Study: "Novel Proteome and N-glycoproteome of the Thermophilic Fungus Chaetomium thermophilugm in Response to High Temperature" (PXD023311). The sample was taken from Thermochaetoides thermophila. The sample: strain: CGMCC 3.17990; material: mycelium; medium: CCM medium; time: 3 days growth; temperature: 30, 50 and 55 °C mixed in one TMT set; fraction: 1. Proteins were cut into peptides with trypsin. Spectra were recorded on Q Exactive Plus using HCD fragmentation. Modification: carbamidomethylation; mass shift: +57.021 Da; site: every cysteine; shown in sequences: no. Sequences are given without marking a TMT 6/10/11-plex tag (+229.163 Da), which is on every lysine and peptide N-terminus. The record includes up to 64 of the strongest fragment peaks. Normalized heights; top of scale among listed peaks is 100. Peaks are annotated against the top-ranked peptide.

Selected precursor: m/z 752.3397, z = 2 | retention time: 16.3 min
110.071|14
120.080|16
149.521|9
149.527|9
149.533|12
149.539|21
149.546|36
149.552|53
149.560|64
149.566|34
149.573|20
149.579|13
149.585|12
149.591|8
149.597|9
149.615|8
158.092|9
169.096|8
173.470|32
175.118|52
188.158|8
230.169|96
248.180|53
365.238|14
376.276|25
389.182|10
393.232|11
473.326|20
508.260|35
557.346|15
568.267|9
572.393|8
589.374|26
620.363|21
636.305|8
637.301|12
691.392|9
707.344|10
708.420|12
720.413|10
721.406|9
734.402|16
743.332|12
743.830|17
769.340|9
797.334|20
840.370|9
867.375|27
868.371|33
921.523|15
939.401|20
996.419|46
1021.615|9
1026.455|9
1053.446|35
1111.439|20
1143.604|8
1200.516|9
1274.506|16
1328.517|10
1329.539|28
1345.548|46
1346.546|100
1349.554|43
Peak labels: 175.12 -> y1, 636.31 -> y5, 707.34 -> y6, 867.38 -> y7, 996.42 -> y8, 1111.44 -> y9, 393.23 -> b1, 508.26 -> b2, 637.30 -> b3, 797.33 -> b4, 868.37 -> b5, 939.40 -> b6, 1053.45 -> b7, 1200.52 -> b8, 158.09 -> y1-NH3, 365.24 -> a1, 769.34 -> a4, 840.37 -> a5, 743.33 -> p-H2O++, 743.83 -> p-NH3++, 120.08 -> F immonium, 230.17 -> intact tag
Likeliest peptide: YDQ(+0.98)CAANFER
Chance of being right: 0.99
Next best: none found
Formula: C61[13C]4H95N16[15N]O22S
Calculated mass: 1502.6663 Da
Error: -1.0 ppm
Matched intensity: 37%
Backbone bonds with an ion: 9 of 9
Species: Chaetomium thermophilum
Neutral mass: 1502.665 Da
Residues the ladder does not order: none